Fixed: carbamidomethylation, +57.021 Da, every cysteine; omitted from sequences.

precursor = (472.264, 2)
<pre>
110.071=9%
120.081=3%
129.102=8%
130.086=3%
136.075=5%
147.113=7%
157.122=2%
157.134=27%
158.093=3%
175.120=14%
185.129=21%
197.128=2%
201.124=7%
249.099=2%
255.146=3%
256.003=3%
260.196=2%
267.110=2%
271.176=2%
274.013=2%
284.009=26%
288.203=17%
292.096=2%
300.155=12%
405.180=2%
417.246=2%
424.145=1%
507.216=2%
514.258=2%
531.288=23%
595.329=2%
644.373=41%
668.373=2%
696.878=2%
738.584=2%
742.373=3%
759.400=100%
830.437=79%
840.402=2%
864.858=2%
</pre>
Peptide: IADLNELR
Probability: 99%
Not ruled out: n/a
Chemical formula: C40H70N12O14 | Theoretical neutral mass: 942.5134 Da | Intensity explained: 77% | Protein: Translin-associated factor X-interacting protein 1 (TSNAXIP1, Q2TAA8) | Residues: 198-205 | Taxon: Homo sapiens | Neutral mass: 942.513 Da | Order taken from the database: none
Ion assignments:
a2+: 157.134
y1-NH3+: 158.093
y1+: 175.120
b2+: 185.129
y2-NH3+: 271.176
y2+: 288.203
b3+: 300.155
y3+: 417.246
y4-NH3+: 514.258
y4+: 531.288
y5+: 644.373
y6-NH3+: 742.373
y6+: 759.400
y7+: 830.437

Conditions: Material from Homo sapiens was analysed. Precursors were fragmented using HCD.